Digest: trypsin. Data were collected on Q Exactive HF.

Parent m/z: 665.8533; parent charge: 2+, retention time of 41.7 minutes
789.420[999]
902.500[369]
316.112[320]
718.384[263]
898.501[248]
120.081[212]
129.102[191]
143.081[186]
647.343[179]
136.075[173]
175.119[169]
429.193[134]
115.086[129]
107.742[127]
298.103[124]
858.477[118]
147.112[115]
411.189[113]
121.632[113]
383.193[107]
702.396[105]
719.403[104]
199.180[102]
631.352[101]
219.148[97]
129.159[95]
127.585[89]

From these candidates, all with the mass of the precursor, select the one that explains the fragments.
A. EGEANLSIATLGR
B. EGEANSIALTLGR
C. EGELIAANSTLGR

(C)
Ion matches (b and y): 2 for A, 2 for B and 7 for C.

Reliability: 99%
Ions assigned: 789.42 = y8, 902.50 = y9, 316.11 = b3, 718.38 = y7, 143.08 = internal-AA, 647.34 = y6, 175.12 = y1, 429.19 = b4, 115.09 = internal-AA-CO, 298.10 = b3-H2O, 411.19 = b4-H2O